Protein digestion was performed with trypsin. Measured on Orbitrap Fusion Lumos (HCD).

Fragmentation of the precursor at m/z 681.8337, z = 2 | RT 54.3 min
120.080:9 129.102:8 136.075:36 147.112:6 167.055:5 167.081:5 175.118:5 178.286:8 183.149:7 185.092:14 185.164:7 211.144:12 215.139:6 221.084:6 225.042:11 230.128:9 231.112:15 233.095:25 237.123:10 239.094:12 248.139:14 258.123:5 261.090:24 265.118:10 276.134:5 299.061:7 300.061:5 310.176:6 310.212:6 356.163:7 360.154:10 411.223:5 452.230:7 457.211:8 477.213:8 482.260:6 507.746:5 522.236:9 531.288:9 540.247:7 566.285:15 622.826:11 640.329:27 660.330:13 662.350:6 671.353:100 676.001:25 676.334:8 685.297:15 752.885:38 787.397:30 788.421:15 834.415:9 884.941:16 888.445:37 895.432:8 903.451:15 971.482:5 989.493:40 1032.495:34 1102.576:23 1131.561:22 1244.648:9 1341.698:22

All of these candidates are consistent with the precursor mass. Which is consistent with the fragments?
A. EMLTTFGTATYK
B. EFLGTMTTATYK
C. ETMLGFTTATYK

Choice A (EMLTTFGTATYK).

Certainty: 0.99
Peak assignments: y9 989.493, y8 888.445, Imm-Y 136.075, y7 787.397, y6 640.329, a2 233.095, b2 261.090, y10 1102.576, y5-NH3 566.285, Imm-F 120.080, b4-H2O 457.211, y1-H2O 129.102, b3-H2O 356.163, y1 147.112, y2 310.176, y4 482.260, y9-H2O 971.482, y3 411.223